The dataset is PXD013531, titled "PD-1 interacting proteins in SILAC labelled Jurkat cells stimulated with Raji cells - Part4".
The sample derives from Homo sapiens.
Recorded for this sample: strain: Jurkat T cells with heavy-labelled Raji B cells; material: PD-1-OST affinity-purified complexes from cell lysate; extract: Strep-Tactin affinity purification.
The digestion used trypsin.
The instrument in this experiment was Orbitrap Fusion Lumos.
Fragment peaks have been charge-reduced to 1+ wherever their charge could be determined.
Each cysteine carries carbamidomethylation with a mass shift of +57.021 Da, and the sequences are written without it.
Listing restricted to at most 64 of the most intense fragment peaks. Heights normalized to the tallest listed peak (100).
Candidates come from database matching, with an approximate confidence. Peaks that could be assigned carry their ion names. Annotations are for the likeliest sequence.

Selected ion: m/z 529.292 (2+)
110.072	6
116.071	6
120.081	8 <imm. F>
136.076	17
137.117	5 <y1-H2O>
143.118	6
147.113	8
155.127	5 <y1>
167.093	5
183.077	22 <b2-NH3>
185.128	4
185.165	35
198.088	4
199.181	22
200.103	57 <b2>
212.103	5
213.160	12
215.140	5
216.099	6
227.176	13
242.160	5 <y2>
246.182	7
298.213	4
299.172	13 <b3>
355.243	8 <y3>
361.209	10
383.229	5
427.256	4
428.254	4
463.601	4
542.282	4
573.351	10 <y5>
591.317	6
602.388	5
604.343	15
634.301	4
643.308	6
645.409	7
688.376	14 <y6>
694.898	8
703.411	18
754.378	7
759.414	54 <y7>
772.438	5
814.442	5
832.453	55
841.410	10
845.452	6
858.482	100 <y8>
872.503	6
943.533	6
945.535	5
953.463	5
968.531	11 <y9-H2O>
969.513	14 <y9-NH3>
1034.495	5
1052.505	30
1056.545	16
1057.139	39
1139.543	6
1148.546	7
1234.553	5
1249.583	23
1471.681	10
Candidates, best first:
1. AQVADAFLSK[Label:13C(6)15N(2)] (99%)
Modified residues: a heavy SILAC label on K10
Formula: C41[13C]6H76N10[15N]2O15
Calculated mass: 1056.5695 Da
Intensity explained: 39%
Cleavages seen: 7 of 9
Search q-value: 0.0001
Neutral mass: 1056.569 Da